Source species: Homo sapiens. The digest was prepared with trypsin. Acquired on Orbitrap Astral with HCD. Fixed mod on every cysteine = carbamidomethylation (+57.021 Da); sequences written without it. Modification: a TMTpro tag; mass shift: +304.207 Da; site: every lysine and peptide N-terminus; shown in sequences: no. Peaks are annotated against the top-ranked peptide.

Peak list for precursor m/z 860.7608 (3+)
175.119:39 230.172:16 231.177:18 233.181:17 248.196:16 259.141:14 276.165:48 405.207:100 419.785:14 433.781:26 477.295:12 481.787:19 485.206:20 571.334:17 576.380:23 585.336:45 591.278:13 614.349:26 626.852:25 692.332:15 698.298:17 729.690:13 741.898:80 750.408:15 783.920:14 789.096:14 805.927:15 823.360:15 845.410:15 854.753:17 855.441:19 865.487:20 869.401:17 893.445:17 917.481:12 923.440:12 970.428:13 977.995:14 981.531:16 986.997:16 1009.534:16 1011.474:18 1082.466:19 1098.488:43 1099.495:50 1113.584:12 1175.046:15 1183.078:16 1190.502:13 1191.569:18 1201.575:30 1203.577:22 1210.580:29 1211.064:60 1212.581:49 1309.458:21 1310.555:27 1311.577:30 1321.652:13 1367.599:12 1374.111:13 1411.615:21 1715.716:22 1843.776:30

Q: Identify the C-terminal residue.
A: R = arginine.

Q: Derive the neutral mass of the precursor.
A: 2579.261 Da, from (m/z − 1.00728) × 3.

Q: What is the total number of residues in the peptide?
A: 17 residues in total.

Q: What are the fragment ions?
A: y(1) at 175.119; y(2) at 276.165; y(3) at 405.207; y(5) at 591.278; y(6) at 692.332; y(7) at 823.360; y(8) at 970.428; y(9) at 1098.488; y(11) at 1310.555; y(12) at 1411.615; y(16) at 1843.776; b(2)++ at 433.781; b(3)++ at 477.295; b(5)++ at 585.336; b(8)++ at 741.898; b(9)++ at 805.927; b(16)++ at 1203.577; y(2)-NH3 at 259.141; b(6)-H2O++ at 626.852; b(12)-NH3++ at 986.997; precursor-H2O+++ at 854.753; y(9) isotope at 1099.495

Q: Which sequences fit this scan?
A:
1. KESSETPDQFMTADETR, probability 99%